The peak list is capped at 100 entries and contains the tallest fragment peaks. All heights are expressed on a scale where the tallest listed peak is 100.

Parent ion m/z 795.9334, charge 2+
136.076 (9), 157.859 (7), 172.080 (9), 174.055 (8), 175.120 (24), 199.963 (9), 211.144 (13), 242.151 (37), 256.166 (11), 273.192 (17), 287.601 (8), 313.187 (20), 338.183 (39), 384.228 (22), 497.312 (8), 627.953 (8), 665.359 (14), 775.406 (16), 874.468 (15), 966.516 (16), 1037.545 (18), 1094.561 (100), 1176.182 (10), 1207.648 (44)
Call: AALQLGYVQSNVTAR (confidence 0.99)
Modified residues: none; Elemental formula: C69H115N21O22; Share of listed intensity explained: 67%; Bond coverage: 7 of 14; Source protein: Uncharacterized HTH-type transcriptional regulator YusT (yusT, O32186); Organism: Bacillus subtilis; Observed mass: 1589.852 Da
Fragment annotation:
136.076,imm(Y)
175.120,y1+
242.151,LQ internal
256.166,b3+
313.187,ALQ internal
384.228,b4+
497.312,b5+
775.406,y7+
874.468,y8+
1037.545,y9+
1094.561,y10+
1207.648,y11+

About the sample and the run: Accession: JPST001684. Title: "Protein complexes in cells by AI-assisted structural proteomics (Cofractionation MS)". Sample: Bacillus subtilis subsp. subtilis str. 168. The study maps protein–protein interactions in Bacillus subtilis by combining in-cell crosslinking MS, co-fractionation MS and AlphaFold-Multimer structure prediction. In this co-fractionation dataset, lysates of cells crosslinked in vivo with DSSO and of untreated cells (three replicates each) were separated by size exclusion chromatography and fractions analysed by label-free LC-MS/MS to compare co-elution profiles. Sample details: strain: 168. Cleaved with trypsin. Recorded on Q Exactive.